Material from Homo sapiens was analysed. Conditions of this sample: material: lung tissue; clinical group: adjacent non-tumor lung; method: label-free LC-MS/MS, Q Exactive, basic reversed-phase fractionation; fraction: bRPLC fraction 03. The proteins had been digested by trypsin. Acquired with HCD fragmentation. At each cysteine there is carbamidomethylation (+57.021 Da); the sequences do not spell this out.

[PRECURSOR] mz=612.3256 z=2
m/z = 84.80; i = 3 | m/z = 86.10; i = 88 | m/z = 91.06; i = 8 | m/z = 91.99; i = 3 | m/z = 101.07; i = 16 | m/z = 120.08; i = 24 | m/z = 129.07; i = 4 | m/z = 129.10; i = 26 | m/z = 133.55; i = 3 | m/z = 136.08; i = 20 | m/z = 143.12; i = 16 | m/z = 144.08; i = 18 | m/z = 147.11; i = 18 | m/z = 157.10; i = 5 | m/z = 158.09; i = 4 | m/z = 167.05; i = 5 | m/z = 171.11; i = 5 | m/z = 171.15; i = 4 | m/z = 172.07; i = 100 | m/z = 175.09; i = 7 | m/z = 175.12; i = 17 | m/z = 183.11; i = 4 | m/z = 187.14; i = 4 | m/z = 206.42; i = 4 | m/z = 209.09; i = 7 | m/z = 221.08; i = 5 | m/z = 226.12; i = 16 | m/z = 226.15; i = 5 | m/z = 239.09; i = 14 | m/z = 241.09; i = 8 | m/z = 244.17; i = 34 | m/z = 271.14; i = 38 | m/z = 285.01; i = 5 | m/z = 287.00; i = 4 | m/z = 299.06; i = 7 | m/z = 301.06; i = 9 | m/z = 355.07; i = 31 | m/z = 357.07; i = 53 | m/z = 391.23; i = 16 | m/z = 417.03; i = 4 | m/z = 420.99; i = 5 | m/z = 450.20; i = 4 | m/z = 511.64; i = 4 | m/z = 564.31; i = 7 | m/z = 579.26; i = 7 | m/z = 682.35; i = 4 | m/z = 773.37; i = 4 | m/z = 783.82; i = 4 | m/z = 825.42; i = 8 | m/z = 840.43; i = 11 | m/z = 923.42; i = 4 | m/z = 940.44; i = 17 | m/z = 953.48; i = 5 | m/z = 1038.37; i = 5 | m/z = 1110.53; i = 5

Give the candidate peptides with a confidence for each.
[+43.0058]-QVIGTGSFFPK 99%

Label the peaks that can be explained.
86.10 [imm(L/I)], 101.07 [imm(Q)], 120.08 [imm(F)], 129.10 [y1-H2O], 143.12 [internal IG-CO], 144.08 [a1], 147.11 [y1], 171.11 [internal IG], 172.07 [b1], 226.15 [y2-H2O], 244.17 [y2], 271.14 [b2], 391.23 [y3], 682.35 [y6], 840.43 [y8]

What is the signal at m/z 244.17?
m/z 244.17 is due to y2, that is, the last 2 residues (PK), charge 1+.